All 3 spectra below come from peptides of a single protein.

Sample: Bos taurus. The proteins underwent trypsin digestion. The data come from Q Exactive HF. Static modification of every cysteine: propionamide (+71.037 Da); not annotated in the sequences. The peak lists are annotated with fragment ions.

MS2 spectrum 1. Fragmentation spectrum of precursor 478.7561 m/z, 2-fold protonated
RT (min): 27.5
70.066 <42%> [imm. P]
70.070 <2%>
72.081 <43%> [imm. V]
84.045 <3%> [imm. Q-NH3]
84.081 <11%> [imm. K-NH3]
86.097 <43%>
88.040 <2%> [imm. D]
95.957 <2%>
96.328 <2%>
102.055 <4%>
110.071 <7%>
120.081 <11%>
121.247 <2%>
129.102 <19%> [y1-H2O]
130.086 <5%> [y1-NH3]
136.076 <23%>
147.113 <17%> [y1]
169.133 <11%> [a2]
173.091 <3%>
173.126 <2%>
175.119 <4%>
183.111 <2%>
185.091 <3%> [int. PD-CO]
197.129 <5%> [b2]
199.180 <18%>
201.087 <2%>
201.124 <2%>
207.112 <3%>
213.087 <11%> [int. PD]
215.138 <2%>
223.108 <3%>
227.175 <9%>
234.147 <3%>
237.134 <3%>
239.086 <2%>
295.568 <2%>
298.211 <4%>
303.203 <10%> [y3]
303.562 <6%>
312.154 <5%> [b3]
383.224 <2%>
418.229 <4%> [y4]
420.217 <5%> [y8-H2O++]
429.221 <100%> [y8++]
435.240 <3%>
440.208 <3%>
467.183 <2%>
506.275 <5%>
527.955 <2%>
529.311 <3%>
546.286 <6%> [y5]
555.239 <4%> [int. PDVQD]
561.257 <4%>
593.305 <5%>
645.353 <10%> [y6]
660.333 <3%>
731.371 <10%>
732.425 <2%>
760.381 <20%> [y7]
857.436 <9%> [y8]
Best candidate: VPDVQDGVK (0.99)

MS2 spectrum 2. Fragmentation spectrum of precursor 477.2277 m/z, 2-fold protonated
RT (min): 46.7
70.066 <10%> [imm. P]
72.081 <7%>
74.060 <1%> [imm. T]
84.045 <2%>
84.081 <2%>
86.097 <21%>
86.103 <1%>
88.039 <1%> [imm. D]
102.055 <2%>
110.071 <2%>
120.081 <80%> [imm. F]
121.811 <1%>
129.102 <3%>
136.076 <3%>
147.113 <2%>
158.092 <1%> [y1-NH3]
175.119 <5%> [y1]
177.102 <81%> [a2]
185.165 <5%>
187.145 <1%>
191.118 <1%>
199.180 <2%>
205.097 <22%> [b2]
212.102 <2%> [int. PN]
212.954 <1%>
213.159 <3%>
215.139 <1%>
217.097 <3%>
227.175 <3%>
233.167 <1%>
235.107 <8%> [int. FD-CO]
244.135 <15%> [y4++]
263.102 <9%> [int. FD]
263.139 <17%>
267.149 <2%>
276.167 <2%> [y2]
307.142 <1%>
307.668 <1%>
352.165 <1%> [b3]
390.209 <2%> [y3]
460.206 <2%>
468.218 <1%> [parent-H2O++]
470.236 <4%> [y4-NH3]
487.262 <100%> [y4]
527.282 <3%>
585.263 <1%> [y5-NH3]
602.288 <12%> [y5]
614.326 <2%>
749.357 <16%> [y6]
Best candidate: GFFDPNTR (0.99)

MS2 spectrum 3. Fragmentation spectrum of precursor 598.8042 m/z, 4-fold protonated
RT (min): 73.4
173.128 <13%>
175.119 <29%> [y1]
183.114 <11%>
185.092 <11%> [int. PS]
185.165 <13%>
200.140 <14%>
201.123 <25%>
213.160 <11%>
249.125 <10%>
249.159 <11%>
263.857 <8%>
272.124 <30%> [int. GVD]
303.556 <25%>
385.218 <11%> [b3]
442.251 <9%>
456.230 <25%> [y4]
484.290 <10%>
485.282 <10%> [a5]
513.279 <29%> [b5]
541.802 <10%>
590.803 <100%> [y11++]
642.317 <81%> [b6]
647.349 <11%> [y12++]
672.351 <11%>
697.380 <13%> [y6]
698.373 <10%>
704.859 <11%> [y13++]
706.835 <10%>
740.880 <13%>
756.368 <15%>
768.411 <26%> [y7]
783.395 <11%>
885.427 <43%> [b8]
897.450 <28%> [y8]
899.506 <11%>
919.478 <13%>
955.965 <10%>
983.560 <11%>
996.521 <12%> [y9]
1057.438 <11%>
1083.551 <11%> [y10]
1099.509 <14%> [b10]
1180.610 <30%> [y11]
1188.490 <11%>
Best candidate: RLDGAEWGVDLPSVEAQLGSHR (0.99)

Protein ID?
Plectin (PLEC, A0A3Q1MRS3).